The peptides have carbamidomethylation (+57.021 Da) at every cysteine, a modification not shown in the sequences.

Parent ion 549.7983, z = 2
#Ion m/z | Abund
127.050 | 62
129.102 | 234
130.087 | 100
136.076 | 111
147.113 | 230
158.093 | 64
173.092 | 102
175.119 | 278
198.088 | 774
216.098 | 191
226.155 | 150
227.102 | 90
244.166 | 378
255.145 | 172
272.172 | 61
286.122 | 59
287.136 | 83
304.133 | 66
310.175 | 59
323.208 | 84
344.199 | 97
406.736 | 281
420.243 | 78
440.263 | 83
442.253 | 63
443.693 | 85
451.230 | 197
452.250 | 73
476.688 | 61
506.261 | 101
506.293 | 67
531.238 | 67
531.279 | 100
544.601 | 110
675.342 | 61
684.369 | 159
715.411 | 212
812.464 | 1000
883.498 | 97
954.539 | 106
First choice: (carb)-TAAPSVRPEK (0.85) / (carb)-TAAPSVREPK (0.10)
PTMs: carbamylation on the N-terminus; Calculated mass: 1097.5829 Da; Backbone bonds with an ion: 5 of 9; Protein: Ribosome biogenesis protein BOP1 (BOP1, Q14137); Location: 10-19; Organism: Homo sapiens; Precursor neutral mass: 1097.582 Da; Order not shown by the fragments: S5-E9
Peak annotations (top candidate):
- y(1), 147.113
- y(6), 715.411
- y(7), 812.464
- y(7)++, 406.736
- y(8), 883.498
- y(8)++, 442.253
- y(9), 954.539
- b(2), 216.098
- b(3), 287.136
- y(1)-H2O, 129.102
- y(1)-NH3, 130.087
- b(2)-H2O, 198.088
- PE internal, 227.102
- PSVR internal, 440.263

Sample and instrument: Sample source (organism): Homo sapiens. Conditions of this sample: clinical group: histologically normal; time: adult; material: CD4+ T cells; extract: basic reversed-phase peptide fractionation; method: basic reversed-phase fractionation, LTQ Orbitrap Elite; fraction: 08. Peptides were produced with trypsin as the protease. Peptide fragmentation: HCD.